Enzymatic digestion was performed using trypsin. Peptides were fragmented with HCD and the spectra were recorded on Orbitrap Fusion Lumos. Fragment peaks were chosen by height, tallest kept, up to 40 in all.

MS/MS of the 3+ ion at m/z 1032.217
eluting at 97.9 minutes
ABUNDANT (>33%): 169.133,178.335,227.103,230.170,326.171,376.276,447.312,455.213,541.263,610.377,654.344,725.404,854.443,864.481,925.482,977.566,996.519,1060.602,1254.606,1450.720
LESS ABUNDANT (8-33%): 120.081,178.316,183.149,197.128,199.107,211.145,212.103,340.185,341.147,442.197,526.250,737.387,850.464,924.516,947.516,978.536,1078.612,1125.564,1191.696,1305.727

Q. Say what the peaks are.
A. 169.13 -> internal PV-CO, 183.15 -> a2, 197.13 -> internal PV, 199.11 -> internal PE-CO, 211.15 -> b2, 212.10 -> internal NP, 227.10 -> internal PE, 230.17 -> cleaved tag, 326.17 -> internal PVE, 340.19 -> internal IPE, 341.15 -> internal NPE, 376.28 -> y1, 447.31 -> y2, 455.21 -> internal PVEE, 526.25 -> internal PVEEA, 541.26 -> internal PESQV, 610.38 -> y3, 654.34 -> internal PESQVI, 725.40 -> y4, 854.44 -> y5, 864.48 -> b8, 925.48 -> y6, 977.57 -> b9, 996.52 -> y7, 1060.60 -> b10-H2O, 1078.61 -> b10, 1125.56 -> y8, 1191.70 -> b11, 1254.61 -> y9, 1450.72 -> y11

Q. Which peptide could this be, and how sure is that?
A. LPIPESQVITINPELPVEEAAEDYAK(+229.16) (99%)